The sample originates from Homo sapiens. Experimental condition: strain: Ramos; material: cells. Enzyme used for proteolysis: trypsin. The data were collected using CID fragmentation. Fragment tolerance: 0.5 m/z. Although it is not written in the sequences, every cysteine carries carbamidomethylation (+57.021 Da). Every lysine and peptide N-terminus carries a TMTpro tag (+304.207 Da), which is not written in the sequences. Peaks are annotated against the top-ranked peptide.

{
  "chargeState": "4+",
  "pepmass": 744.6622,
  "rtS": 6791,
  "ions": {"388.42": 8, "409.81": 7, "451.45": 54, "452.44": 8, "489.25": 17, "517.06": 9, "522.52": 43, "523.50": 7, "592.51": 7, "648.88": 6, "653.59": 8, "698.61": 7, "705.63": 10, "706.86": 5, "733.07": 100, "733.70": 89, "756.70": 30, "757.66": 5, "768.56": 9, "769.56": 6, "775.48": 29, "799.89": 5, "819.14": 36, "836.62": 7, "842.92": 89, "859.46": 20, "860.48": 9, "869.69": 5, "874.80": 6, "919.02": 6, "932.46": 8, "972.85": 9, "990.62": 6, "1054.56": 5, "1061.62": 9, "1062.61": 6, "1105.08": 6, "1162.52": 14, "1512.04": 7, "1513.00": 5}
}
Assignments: 451.45 [y1 +K], 522.52 [y2 +A], 653.59 [y3 +M], 768.56 [y4 +D], 869.69 [y5 +T], 756.70 [y10++], 972.85 [y11++ +K], 648.88 [y11+++], 592.51 [b3 +SSI], 705.63 [b4 +L], 517.06 [b7++ +LDV], 733.07 [b8++ +K], 874.80 [b10++ +PW], 932.46 [b11++ +D], 1054.56 [b13++ +DE], 1105.08 [b14++ +T], 1162.52 [b15++ +D], 452.44 [y1 M+1], 523.50 [y2 M+1]
Candidate peptides:
#1 SSILLDVKPWDDETDMAK, probability 0.99
Modified residues: only the fixed ones | Elemental formula: C114[13C]21H218N24[15N]6O41S | Matched intensity: 48% | Cleavages seen: 11 of 17 | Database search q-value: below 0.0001 | Source protein: Elongation factor 1-beta (EEF1B2, P24534)